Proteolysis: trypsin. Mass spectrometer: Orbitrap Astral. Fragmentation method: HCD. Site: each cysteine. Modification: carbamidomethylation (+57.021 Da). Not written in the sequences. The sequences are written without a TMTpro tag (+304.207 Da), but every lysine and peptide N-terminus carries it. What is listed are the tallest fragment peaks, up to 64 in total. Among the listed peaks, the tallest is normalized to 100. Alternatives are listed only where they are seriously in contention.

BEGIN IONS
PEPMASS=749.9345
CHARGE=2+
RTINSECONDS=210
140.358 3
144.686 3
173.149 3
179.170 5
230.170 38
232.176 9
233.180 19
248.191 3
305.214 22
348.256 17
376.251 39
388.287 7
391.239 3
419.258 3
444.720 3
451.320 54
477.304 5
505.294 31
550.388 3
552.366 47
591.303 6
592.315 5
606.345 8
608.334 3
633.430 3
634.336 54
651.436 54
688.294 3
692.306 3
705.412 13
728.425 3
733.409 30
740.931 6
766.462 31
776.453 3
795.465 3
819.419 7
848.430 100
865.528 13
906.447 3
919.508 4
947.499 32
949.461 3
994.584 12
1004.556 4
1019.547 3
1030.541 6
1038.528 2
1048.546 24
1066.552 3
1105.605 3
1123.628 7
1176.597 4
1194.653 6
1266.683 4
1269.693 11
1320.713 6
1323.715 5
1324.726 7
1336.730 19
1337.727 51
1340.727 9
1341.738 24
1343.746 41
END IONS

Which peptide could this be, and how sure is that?
AEEVDVTK
ID confidence: very high, 99%
Other possibilities: none in contention

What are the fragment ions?
305.214 -> intact tag, 348.256 -> a1+, 376.251 -> b1+, 451.320 -> y1+, 505.294 -> b2+, 552.366 -> y2+, 606.345 -> a3+, 633.430 -> y3-H2O+, 634.336 -> b3+, 651.436 -> y3+, 705.412 -> a4+, 733.409 -> b4+, 740.931 -> p-H2O++, 766.462 -> y4+, 848.430 -> b5+, 865.528 -> y5+, 919.508 -> a6+, 947.499 -> b6+, 1030.541 -> b7-H2O+, 1048.546 -> b7+, 1105.605 -> y7-H2O+